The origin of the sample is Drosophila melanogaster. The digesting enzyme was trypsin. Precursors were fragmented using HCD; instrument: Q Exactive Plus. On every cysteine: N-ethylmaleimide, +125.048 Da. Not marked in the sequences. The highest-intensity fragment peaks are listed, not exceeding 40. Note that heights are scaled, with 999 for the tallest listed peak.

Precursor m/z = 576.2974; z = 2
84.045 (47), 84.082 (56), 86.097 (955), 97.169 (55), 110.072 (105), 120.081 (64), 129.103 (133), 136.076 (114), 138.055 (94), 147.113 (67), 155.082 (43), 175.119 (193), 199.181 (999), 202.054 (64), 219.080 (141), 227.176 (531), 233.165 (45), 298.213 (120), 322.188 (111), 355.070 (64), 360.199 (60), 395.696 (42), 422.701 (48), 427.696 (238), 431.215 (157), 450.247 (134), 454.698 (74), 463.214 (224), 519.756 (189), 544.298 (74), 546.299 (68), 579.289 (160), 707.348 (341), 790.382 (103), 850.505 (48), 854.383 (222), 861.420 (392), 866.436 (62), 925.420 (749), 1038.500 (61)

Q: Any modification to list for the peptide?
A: Yes. Present: oxidation on M4.

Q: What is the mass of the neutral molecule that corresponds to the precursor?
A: 1150.580 Da, obtained as 2 × (m/z − 1.00728).

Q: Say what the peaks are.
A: 175.119 (y1), 322.188 (y2), 450.247 (y3), 579.289 (y4), 707.348 (y5), 854.383 (y6), 427.696 (y6^2), 925.420 (y7), 463.214 (y7^2), 1038.500 (y8), 519.756 (y8^2), 227.176 (b2), 298.213 (b3), 790.382 (y6-CH4SO), 395.696 (y6-CH4SO^2), 861.420 (y7-CH4SO), 431.215 (y7-CH4SO^2), 454.698 (y7-NH3^2), 199.181 (a2), 544.298 (p-CH4SO^2), 219.080 (int. AM[Oxidation]), 84.045 (immonium E-H2O), 86.097 (immonium L/I), 120.081 (immonium F)

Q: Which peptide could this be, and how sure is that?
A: LLAM[Oxidation]QEQFR
Estimated confidence: very high, 99%